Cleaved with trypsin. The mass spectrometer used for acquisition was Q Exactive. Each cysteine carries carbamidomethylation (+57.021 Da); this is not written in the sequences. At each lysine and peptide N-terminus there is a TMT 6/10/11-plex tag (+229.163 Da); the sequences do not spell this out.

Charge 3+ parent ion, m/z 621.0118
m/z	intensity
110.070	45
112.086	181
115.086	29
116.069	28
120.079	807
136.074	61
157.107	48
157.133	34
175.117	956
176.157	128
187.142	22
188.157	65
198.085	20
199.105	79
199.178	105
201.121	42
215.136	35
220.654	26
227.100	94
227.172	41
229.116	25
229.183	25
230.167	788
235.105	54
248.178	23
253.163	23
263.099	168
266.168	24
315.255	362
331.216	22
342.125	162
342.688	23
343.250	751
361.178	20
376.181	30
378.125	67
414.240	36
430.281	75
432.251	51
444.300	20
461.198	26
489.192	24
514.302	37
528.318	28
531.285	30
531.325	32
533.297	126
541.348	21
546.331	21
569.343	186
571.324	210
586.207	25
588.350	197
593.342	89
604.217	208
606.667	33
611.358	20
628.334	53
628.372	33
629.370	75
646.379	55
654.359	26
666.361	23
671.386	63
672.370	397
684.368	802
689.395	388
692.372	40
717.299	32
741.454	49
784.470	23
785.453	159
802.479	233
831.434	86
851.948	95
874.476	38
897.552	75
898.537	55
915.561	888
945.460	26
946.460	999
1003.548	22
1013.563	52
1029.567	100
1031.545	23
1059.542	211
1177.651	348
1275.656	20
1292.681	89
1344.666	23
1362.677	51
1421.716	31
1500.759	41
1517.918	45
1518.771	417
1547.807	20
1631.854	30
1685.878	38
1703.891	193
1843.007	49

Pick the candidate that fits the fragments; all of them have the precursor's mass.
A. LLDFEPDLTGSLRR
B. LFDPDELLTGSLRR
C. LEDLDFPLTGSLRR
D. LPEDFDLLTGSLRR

Result: D, LPEDFDLLTGSLRR.

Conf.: very high
Fragment matches: {"y1 +R": 175.12, "y2 +R": 331.22, "y3 +L": 444.30, "y4 +S": 531.33, "y4^2": 266.17, "y5 +G": 588.35, "y6 +T": 689.40, "y7 +L": 802.48, "y8 +L": 915.56, "y10 +FD": 1177.65, "y11 +D": 1292.68, "y12 +E": 1421.72, "y13 +P": 1518.77, "b1 +L": 343.25, "b3 +PE": 569.34, "b4 +D": 684.37, "b5 +F": 831.43, "b6 +D": 946.46, "b7 +L": 1059.54, "y1-H2O": 157.11, "y4-NH3": 514.30, "y5-NH3": 571.32, "y6-H2O": 671.39, "y6-NH3": 672.37, "y7-H2O": 784.47, "y7-NH3": 785.45, "y8-H2O": 897.55, "y8-NH3": 898.54, "y9-NH3": 1013.56, "y11-NH3": 1275.66, "y13-H2O": 1500.76, "b4-H2O": 666.36, "a1": 315.26, "a3": 541.35, "a7": 1031.55, "int LT-CO": 187.14, "int PE-CO": 199.11, "int LL-CO": 199.18, "int SL": 201.12, "int LT": 215.14, "int PE": 227.10, "int LL": 227.17, "int DL": 229.12, "int DF-CO": 235.11, "int DF": 263.10, "int PED": 342.13, "int FDL": 376.18, "int DFD": 378.13, "int GSLR": 414.24, "int PEDF": 489.19, "int PEDFD": 604.22, "int PEDFDL": 717.30, "imm(R-NH3)": 112.09, "imm(F)": 120.08, "whole tag": 230.17}